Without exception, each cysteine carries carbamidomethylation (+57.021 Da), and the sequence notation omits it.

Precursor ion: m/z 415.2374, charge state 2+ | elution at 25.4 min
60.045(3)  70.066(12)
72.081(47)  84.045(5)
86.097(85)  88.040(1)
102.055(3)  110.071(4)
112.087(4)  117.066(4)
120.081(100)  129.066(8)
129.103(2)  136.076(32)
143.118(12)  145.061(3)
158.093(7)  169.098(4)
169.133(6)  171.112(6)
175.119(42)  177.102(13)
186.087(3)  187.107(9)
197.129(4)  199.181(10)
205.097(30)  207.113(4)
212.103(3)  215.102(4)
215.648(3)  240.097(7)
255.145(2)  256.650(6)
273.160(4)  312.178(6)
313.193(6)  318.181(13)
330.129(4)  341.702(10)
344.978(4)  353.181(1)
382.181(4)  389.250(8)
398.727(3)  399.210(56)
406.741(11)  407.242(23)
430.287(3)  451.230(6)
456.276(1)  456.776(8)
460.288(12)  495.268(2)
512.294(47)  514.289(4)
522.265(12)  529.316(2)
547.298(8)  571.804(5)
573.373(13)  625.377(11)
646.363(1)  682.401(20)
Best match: FGLISHR (0.99)
Modified residues: none
Molecular formula: C38H60N12O9
Error: -0.5 ppm
Protein match: Aldo-keto reductase [NADP+] (FRAAL2956, Q0RLK4)
Taxon: Frankia alni
Order not shown by the fragments: none
Identified fragments:
120.081  imm F
86.097  imm L/I
399.210  y3
512.294  y4
175.119  y1
205.097  b2
682.401  y6
177.102  a2
318.181  b3
143.118  int GL-CO
625.377  y5
341.702  y6++
158.093  y1-NH3
312.178  y2
313.193  y5++
171.112  int GL
256.650  y4++
382.181  y3-NH3
110.071  imm H
112.087  imm R-NH3
60.045  imm S
495.268  y4-NH3

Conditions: Taxon: Frankia alni ACN14a. The sample: strain: ACN14a. The peptides come from proteins digested with trypsin. Instrument: Q Exactive.